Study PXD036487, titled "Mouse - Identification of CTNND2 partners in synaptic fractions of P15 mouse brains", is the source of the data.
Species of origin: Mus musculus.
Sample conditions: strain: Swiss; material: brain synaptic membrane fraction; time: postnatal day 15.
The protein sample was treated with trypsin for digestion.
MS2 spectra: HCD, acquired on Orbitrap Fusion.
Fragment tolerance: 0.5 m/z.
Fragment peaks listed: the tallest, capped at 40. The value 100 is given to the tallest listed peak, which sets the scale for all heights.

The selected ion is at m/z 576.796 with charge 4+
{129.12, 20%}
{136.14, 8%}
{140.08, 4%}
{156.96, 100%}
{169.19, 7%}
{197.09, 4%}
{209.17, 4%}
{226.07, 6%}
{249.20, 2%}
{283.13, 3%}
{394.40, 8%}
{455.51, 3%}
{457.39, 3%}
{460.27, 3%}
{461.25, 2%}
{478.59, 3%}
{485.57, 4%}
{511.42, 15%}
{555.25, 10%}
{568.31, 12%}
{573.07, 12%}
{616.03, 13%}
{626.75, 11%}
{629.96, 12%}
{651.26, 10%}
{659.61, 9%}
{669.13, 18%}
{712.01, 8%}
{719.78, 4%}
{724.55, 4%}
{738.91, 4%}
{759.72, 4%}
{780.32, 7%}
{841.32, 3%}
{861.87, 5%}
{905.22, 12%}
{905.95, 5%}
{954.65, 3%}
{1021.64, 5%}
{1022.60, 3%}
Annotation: {"129.12": "y1-H2O", "136.14": "immonium Y", "394.40": "y6++", "511.42": "y4 or y8++", "555.25": "a6 or b15-H2O+++", "651.26": "y11++", "669.13": "y17+++", "905.22": "y15++", "954.65": "y16++", "1021.64": "y8", "1022.60": "y8 isotope"}
Candidates:
* GNKPVSYEEAHAPHYIAHRK | 99%
Modifications: none | Molecular formula: C103H154N32O29 | Calculated mass: 2303.1559 Da | Explained intensity: 30% | Protein: Small ribosomal subunit protein uS3m (Mrps24, Q9CQV5) | Location: 47-66 | Residues the ladder does not order: G1-K3, S6-E9, A10-A12, P13-H14, Y15-K20